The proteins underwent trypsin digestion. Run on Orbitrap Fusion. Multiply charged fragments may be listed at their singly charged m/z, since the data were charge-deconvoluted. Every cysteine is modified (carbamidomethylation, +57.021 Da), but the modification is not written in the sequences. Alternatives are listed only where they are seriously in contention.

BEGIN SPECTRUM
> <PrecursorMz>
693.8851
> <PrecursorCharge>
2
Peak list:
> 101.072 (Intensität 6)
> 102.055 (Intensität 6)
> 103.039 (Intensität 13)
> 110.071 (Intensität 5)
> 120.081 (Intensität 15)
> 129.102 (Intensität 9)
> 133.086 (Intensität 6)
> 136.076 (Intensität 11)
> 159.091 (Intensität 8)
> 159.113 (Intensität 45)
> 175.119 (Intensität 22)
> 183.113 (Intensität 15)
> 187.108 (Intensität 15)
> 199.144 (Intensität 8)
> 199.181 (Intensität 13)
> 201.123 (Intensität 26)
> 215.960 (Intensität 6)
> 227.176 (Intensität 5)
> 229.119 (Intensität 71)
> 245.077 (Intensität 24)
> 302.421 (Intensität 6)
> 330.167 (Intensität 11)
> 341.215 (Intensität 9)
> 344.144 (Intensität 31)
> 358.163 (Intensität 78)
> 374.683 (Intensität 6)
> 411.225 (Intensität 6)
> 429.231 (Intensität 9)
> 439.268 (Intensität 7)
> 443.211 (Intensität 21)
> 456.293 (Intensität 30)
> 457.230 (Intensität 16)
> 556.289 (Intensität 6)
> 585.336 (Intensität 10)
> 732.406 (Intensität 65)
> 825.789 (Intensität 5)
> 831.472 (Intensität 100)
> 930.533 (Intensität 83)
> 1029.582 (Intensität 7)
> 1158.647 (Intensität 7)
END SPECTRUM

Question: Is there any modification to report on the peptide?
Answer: Negative.

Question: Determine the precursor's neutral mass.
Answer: With 1.00728 as the proton mass, (m/z − 1.00728) × 2 = 1385.756 Da.

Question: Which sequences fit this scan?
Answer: IDEVVVFEPLAR
How sure: confident

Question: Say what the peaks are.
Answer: y7 at 831.472, y8 at 930.533, b3 at 358.163, b2 at 229.119, y6 at 732.406, int DEV at 344.144, y4 at 456.293, a2 at 201.123, int DE at 245.077, y1 at 175.119, int DEVV at 443.211, b4 at 457.230, imm. F at 120.081, a3 at 330.167, y5 at 585.336, int VV at 199.144, y4-NH3 at 439.268, y10 at 1158.647, int EPLA at 411.225, imm. E at 102.055

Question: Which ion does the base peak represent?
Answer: Peak m/z 831.472 -> y7: the last 7 residues (VFEPLAR), charge 1+.

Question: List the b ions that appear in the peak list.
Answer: b2, b3 and b4.

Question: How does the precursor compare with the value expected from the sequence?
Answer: The theoretical m/z is 693.8850, which gives an error of +0.1 ppm.

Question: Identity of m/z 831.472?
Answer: For m/z 831.472, the assignment is y7: the last 7 residues (VFEPLAR), charge 1+.